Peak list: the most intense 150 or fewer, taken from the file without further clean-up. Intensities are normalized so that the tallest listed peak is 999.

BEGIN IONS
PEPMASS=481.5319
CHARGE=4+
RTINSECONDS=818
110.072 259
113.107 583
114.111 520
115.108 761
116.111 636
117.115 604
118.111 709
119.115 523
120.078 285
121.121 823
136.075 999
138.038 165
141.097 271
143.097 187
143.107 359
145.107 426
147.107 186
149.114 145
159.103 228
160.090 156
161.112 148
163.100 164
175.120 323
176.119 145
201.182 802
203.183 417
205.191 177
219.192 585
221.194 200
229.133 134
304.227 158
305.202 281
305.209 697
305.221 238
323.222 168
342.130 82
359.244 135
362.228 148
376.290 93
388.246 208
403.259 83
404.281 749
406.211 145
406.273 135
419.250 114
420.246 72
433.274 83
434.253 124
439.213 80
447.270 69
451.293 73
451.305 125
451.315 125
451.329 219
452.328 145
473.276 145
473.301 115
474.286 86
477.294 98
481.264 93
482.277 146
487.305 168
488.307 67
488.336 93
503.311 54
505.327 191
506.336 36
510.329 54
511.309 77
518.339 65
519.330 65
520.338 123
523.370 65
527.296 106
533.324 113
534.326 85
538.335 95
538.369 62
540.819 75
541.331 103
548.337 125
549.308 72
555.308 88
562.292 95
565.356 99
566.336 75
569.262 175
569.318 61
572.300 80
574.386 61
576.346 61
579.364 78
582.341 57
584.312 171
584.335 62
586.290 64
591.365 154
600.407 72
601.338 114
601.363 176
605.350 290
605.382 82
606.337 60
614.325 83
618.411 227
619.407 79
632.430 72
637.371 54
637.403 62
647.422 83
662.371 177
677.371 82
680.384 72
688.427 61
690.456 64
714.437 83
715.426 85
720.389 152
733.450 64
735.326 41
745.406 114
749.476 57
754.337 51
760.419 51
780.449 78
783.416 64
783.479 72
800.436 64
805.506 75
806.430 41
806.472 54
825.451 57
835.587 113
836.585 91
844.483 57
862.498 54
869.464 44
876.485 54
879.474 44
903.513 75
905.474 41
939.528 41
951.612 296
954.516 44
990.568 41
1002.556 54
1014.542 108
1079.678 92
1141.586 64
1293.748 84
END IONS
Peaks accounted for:
175.120	y1 +R
359.244	y3 +LA
473.276	y4 +N
601.338	y5 +Q
714.437	y6 +L
760.419	y10^2+
404.281	b1 +[+304.2054]-V
951.612	b3 +K[+304.2054]D
540.819	b4^2+ +E
605.350	b5^2+ +E
229.133	y2-NH3
584.312	y5-NH3
825.451	y7-H2O
954.516	y8-H2O
376.290	a1
113.107	reporter
114.111	reporter
115.108	reporter
116.111	reporter
117.115	reporter
118.111	reporter
119.115	reporter
121.121	reporter
Suggested sequence: [+304.2054]-VK[+304.2054]DEELQNLAR (prob. 99%)
PTMs: an iTRAQ 8-plex tag on the N-terminus and an iTRAQ 8-plex tag on K2 | Elemental formula: C69[13C]14H143N23[15N]2O26 | Monoisotopic mass: 1922.1046 Da | Bond coverage: 8 of 10 | Species: Arachis hypogaea | Measured neutral mass: 1922.098 Da | Order not fixed by the main ion series: K2-D3, L9-A10

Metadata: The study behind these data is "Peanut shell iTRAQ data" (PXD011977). In terms of species, the sample is from Arachis hypogaea. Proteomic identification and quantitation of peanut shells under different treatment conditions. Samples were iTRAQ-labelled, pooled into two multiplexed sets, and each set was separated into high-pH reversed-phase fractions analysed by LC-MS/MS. Experimental condition: run type: fraction series; material: shell; extract: high-pH reversed-phase peptide fraction; itraq channels: mixed treatment conditions. The protease used was trypsin. Acquired on TripleTOF 5600.